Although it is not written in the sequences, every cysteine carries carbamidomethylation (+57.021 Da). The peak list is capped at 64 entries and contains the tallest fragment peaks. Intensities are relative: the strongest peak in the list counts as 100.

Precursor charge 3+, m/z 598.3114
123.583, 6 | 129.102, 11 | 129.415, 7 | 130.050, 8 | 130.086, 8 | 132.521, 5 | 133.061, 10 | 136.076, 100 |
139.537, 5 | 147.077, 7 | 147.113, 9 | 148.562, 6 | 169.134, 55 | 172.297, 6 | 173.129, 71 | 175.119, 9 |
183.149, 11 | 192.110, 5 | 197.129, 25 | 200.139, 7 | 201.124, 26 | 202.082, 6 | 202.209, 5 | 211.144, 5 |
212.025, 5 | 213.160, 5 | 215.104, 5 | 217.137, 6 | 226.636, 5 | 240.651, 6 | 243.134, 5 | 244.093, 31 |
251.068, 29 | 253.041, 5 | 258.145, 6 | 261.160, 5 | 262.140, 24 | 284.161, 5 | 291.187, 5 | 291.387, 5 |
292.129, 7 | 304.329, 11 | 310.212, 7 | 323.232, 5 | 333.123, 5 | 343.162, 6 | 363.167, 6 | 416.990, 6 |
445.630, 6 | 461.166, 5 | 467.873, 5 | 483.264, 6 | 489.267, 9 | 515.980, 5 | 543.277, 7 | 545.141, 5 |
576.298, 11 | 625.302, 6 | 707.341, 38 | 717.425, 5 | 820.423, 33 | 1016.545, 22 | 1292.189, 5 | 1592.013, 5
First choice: SLVDQYAPVIMSNIDK (confidence 99%)
Formula: C79H129N19O26S | Mass error: +2.6 ppm | Bonds covered: 9 of 15 | Measured neutral mass: 1791.912 Da
Fragment ions: y1-H2O (129.102), y1-NH3 (130.086), Y immonium (136.076), y1 (147.113), internal PV-CO (169.134), a2 (173.129), internal PV (197.129), b2 (201.124), internal SN (202.082), internal LV (213.160), internal VD (215.104), internal DQ (244.093), y2 (262.140), internal QY (292.129), internal PVI (310.212), internal MSN (333.123), internal VDQ (343.162), internal QYA (363.167), y4 (489.267), b5 (543.277), y5 (576.298), y6 (707.341), y7 (820.423), y9 (1016.545)

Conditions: The peptides result from digestion with trypsin. Acquisition instrument: Q Exactive.